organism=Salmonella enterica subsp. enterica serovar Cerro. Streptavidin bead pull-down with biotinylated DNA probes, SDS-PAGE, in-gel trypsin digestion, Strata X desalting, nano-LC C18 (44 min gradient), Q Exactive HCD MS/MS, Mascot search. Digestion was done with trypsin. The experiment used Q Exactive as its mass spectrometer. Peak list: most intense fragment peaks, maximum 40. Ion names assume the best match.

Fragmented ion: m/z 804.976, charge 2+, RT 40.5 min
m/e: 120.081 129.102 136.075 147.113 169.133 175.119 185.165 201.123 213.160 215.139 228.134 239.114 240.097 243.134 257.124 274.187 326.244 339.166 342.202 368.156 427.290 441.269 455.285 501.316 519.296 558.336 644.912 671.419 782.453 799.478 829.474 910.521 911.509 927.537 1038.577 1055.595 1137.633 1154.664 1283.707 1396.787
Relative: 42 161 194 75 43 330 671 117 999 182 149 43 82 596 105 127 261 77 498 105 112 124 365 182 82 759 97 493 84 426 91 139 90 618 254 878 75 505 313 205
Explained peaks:
* 175.119 = y1
* 274.187 = y2
* 501.316 = y5
* 558.336 = y6
* 671.419 = y7
* 799.478 = y8
* 927.537 = y9
* 1055.595 = y10
* 1154.664 = y11
* 1283.707 = y12
* 1396.787 = y13
* 213.160 = b2
* 326.244 = b3
* 455.285 = b4
* 782.453 = y8-NH3
* 1038.577 = y10-NH3
* 1137.633 = y11-NH3
* 185.165 = a2
* 427.290 = a4
* 215.139 = LE-CO internal
* 228.134 = VQ internal
* 243.134 = LE internal
* 257.124 = QQ internal
* 342.202 = VLE internal
* 441.269 = VLEV internal
Peptide: LVLEVQQQLGGGIVR (secure)
Formula: C71H125N21O21; Theoretical neutral mass: 1607.9359 Da; Neutral mass: 1607.937 Da; Order not fixed by the main ion series: L1-V2, G11-I13